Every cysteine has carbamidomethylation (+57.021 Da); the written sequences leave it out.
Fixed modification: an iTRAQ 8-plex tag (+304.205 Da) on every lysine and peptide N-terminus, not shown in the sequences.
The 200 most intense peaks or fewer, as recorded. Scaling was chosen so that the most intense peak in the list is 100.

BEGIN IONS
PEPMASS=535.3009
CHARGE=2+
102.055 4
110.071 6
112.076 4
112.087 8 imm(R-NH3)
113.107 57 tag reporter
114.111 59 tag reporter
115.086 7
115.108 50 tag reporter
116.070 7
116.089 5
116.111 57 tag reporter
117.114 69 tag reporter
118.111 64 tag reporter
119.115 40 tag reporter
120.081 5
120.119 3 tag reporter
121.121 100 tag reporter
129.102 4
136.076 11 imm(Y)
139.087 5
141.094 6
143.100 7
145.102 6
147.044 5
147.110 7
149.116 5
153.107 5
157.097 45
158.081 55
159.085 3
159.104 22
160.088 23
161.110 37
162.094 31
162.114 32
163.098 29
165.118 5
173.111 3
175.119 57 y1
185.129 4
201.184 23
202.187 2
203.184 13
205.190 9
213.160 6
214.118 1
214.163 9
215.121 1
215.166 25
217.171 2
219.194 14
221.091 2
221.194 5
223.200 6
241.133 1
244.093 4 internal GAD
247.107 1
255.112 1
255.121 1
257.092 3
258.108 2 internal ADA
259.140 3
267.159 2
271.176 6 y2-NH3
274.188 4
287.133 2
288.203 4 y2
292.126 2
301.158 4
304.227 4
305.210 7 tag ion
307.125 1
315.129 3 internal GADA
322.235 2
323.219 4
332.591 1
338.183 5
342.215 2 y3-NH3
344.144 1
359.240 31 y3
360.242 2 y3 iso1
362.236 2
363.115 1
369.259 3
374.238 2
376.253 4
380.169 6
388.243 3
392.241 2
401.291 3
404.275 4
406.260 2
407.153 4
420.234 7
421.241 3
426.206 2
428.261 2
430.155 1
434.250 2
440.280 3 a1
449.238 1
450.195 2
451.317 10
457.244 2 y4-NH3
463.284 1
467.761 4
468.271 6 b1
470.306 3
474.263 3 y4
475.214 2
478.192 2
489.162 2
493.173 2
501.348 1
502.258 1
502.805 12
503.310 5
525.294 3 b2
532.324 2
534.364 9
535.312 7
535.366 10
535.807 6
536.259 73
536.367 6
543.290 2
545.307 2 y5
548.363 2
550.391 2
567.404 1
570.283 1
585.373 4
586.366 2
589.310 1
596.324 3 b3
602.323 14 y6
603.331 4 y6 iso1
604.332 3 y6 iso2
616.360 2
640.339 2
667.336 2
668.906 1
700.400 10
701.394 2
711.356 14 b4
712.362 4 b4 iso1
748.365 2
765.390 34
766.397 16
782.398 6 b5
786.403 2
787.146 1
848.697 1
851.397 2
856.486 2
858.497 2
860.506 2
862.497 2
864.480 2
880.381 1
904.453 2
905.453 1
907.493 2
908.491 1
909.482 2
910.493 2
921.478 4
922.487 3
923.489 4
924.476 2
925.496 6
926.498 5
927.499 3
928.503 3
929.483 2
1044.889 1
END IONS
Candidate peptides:
#1 YGADALR: very high
Modifications: only the fixed ones
Elemental formula: C40[13C]7H76N13[15N]O14
Explained intensity: 44%
Organism: Phaeodactylum tricornutum
Measured neutral mass: 1068.587 Da

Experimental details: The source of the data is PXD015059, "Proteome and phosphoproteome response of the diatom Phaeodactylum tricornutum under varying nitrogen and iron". Taxonomy: Phaeodactylum tricornutum. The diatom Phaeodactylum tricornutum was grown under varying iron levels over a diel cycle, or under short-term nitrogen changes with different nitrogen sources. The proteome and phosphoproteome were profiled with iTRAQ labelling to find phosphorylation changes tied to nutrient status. The enzyme used for digestion was trypsin. Acquired on LTQ Orbitrap Velos.